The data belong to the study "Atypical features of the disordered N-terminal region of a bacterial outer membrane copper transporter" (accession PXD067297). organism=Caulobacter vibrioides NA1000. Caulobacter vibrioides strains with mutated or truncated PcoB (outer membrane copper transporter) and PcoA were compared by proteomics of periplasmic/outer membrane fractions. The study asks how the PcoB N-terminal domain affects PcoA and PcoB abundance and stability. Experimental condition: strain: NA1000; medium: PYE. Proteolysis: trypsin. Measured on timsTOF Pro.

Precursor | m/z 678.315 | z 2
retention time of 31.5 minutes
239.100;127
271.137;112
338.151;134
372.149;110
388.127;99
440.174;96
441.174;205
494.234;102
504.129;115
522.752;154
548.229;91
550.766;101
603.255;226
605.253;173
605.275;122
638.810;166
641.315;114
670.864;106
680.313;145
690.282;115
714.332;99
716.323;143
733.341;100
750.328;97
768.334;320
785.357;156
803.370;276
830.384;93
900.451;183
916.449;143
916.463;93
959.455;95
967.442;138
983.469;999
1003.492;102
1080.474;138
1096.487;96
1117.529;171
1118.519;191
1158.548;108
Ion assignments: 239.10 y_2, 440.17 y_5, 714.33 b_8-H2O, 785.36 b_9-H2O, 803.37 b_9, 916.45 b_10, 1003.49 b_11, 1117.53 b_13
Candidate: ISIGGGSC[Carbamidomethyl]AISGGYG - 80%
Measured neutral mass: 1354.615 Da